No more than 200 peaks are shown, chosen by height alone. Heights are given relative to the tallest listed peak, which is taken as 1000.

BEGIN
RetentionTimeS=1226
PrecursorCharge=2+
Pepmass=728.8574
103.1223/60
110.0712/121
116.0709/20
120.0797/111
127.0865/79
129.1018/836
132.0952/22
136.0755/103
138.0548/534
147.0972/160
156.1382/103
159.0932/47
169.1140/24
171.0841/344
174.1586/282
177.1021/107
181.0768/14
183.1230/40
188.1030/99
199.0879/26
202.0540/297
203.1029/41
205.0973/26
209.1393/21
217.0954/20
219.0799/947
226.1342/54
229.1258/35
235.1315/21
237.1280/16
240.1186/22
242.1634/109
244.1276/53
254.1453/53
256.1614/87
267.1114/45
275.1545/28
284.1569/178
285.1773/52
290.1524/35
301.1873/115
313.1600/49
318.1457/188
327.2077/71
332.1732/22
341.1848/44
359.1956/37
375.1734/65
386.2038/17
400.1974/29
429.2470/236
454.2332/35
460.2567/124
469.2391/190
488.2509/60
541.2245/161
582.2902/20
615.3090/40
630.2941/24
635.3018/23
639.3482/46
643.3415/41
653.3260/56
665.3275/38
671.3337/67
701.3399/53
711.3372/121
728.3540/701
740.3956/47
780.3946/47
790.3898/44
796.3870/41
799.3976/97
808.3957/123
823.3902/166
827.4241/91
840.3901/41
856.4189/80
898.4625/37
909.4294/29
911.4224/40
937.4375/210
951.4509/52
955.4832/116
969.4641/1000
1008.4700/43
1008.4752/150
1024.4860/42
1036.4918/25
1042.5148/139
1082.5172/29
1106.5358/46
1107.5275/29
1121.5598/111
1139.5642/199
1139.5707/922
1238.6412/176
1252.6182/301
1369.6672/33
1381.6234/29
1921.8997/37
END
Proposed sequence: AM[Oxidation]VPSGASTGIHEAL (confidence 99%)
Molecular formula: C61H101N17O22S; Precursor mass error: -1.7 ppm; Matched intensity: 27%; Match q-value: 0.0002; Neutral mass: 1455.700 Da; Peptide ends: one end was not made by the enzyme
Matched peaks: 110.0712 immonium H, 219.0799 b2, 290.1524 a3, 318.1457 b3, 341.1848 int. VPSG, 359.1956 int. STGI, 469.2391 y4, 630.2941 b7, 639.3482 y6, 653.3260 b8-64, 740.3956 y7, 827.4241 y8, 898.4625 y9, 955.4832 y10, 1042.5148 y11, 1121.5598 y12-18, 1139.5707 y12, 1238.6412 y13

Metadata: Protease for the digest: trypsin.